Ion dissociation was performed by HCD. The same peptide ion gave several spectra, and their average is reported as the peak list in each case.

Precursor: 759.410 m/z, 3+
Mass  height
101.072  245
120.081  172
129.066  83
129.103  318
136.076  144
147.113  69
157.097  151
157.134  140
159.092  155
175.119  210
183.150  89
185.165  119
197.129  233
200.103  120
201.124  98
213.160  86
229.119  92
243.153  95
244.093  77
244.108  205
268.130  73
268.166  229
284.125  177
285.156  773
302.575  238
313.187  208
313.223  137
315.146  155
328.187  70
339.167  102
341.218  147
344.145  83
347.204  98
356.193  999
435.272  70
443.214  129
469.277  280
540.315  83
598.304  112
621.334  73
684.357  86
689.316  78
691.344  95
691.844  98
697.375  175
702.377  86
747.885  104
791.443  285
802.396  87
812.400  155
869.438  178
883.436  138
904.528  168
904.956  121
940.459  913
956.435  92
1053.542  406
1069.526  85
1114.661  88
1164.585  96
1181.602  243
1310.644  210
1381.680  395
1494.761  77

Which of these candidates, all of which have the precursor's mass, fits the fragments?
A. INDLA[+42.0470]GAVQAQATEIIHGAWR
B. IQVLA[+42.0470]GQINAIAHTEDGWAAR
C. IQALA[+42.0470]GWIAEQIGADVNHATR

Select C (IQALA[+42.0470]GWIAEQIGADVNHATR).

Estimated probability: 99%
Fragment annotation: 940.459 (y9+) | 1053.542 (y10+) | 1381.680 (y13+) | 101.072 (Imm-Q) | 1181.602 (y11+) | 1310.644 (y12+) | 175.119 (y1+) | 313.187 (b3+) | 869.438 (y16++) | 697.375 (y6+) | 812.400 (y7+) | 159.092 (Imm-W) | 883.436 (y8+) | 598.304 (y5+) | 747.885 (y14++) | 347.204 (y3+) | 691.844 (y13++ M+1) | 1164.585 (y11-NH3+) | 691.344 (y13++) | 1494.761 (y14+) | 244.093 (internal-GAD)